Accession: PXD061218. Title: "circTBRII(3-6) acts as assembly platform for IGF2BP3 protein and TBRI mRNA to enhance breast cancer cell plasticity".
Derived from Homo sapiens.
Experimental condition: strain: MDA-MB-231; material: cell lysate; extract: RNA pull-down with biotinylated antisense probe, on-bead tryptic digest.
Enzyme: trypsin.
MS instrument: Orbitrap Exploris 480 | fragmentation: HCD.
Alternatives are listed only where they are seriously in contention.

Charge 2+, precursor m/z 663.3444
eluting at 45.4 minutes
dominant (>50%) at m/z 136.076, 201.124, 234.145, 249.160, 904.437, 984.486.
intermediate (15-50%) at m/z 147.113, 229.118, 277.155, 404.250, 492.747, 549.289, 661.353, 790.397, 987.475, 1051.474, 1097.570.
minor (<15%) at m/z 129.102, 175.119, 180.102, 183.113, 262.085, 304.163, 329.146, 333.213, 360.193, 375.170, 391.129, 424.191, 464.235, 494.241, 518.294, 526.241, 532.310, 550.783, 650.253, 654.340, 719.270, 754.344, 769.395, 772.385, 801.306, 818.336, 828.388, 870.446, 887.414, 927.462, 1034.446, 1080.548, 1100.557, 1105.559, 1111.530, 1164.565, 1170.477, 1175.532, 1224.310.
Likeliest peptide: EVIGGTNHTLER
Probability: 99%
Also possible: none found
Calculated monoisotopic mass: 1324.6735 Da
Matched intensity: 34%
Backbone bonds with an ion: 8 of 11
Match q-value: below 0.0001
Explained peaks:
- 175.119: y1
- 201.124: a2
- 229.118: b2
- 304.163: y2
- 464.235: y8^2
- 492.747: y9^2
- 518.294: y4
- 549.289: y10^2
- 654.340: precursor-H2O^2
- 769.395: y6
- 870.446: y7
- 927.462: y8
- 984.486: y9
- 1080.548: y10-NH3
- 1097.570: y10